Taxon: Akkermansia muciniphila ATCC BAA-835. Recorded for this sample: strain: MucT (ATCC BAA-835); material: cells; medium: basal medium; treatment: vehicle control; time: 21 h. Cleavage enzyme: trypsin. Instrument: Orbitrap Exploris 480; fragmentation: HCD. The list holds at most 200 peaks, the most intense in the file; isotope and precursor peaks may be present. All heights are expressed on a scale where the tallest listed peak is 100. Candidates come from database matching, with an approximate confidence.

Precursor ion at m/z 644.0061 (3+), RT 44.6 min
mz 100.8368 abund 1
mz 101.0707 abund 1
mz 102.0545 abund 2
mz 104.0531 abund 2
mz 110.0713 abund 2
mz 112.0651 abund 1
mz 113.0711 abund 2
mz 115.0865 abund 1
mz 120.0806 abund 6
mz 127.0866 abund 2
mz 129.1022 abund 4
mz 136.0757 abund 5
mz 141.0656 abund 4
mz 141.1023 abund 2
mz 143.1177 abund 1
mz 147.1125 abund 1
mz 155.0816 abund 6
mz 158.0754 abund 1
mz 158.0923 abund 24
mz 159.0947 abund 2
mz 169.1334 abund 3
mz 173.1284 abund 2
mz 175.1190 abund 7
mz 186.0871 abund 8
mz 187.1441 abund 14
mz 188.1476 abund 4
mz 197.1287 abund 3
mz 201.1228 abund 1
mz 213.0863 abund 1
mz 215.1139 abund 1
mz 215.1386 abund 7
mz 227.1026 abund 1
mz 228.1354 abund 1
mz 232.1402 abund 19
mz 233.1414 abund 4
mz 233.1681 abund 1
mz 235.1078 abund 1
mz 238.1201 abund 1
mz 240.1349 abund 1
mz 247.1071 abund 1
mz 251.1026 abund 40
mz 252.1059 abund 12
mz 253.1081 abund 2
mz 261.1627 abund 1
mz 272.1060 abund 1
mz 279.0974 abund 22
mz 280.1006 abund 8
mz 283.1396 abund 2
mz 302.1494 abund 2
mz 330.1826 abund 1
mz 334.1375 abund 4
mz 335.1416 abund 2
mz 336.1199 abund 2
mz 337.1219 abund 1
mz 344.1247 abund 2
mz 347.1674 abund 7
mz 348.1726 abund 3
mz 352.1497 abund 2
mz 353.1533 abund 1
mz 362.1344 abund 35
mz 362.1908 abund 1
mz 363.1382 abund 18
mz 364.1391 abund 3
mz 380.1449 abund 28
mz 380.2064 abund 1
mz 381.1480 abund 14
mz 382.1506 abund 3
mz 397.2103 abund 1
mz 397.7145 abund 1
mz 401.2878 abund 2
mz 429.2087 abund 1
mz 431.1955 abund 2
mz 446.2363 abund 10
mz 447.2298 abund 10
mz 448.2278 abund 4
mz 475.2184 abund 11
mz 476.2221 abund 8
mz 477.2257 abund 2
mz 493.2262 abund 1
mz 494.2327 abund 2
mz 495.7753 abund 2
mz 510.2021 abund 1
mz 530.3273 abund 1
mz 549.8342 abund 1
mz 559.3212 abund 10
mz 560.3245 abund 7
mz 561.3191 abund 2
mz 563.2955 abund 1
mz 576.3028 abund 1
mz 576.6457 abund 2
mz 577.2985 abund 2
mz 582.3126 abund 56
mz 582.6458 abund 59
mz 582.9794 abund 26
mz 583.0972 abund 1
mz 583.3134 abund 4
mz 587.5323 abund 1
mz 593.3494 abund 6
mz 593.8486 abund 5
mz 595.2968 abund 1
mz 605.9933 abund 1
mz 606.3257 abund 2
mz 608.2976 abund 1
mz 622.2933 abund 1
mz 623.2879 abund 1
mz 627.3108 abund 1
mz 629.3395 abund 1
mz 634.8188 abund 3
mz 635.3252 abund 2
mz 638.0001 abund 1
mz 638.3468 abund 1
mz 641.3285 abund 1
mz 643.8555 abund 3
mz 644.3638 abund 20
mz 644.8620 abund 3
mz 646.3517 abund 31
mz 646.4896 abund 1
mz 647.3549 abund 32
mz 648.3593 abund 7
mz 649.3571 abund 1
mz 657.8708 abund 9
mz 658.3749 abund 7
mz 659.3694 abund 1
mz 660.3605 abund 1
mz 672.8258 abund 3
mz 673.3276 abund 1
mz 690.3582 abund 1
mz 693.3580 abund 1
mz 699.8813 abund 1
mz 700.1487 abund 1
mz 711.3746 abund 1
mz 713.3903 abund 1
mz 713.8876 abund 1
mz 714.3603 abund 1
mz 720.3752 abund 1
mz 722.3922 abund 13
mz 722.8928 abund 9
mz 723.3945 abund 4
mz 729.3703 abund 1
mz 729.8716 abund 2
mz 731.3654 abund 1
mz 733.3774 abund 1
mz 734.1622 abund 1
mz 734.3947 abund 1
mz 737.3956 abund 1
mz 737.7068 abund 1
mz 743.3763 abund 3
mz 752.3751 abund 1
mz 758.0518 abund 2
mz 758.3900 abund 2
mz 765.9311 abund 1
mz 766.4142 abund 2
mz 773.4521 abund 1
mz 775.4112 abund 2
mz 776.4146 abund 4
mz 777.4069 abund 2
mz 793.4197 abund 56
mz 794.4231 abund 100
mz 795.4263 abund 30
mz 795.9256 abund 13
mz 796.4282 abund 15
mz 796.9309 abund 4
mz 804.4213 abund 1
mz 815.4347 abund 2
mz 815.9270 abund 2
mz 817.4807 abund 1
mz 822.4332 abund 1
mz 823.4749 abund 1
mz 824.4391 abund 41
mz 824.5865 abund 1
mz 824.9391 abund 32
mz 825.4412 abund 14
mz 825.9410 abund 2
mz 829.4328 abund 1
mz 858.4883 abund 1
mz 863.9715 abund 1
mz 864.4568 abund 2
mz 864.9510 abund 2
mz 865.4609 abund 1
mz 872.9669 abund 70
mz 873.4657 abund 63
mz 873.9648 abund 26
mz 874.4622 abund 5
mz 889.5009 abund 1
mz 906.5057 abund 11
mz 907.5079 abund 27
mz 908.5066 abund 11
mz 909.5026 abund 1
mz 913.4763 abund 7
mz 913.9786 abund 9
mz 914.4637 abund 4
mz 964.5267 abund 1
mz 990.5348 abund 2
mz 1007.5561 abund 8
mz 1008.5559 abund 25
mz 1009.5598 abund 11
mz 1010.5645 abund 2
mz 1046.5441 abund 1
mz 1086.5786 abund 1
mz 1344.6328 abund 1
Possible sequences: {"NAPGFEESVARLEEIIR": 0.90}
Modified residues: none | Calculated mass: 1928.9956 Da | Explained intensity: 37% | Residues the ladder does not order: G4-F5, V9-L12
Fragment annotation: 102.0545: imm. E | 120.0806: imm. F | 158.0923: a2 | 159.0947: a2 isotope | 175.1190: y1 | 186.0871: b2 | 283.1396: b3 | 302.1494: PGF internal | 334.1375: GFE internal | 335.1416: GFE internal isotope | 401.2878: y3 | 431.1955: PGFE internal | 530.3273: y4 | 549.8342: y9^2 | 582.3126: y15^3 | 582.6458: y15^3 isotope | 582.9794: y15^3 2nd isotope | 583.3134: y15^3 3rd isotope | 593.3494: y10^2 | 593.8486: y10^2 isotope | 605.9933: y16^3 | 606.3257: y16^3 isotope | 627.3108: b12-H2O^2 | 638.0001: prec-H2O^3 | 657.8708: y11^2 | 658.3749: y11^2 isotope | 659.3694: y5 | 713.3903: y12-H2O^2 | 713.8876: y12-H2O^2 isotope | 722.3922: y12^2 | 722.8928: y12^2 isotope | 723.3945: y12^2 2nd isotope | 815.4347: y14-H2O^2 | 824.4391: y14^2 | 824.9391: y14^2 isotope | 825.4412: y14^2 2nd isotope | 825.9410: y14^2 3rd isotope | 864.4568: y15-NH3^2 | 864.9510: y15-NH3^2 isotope | 872.9669: y15^2 | 873.4657: y15^2 isotope | 873.9648: y15^2 2nd isotope | 874.4622: y15^2 3rd isotope
Probable second peptide in the scan: DYTIFSLVDGR, charge 2, m/z 643.33; its peaks: 232.1402: y2 | 279.0974: b2 | 347.1674: y3 | 380.1449: b3 | 446.2363: y4 | 493.2262: b4 | 559.3212: y5 | 646.3517: y6 | 793.4197: y7 | 906.5057: y8 | 1007.5561: y9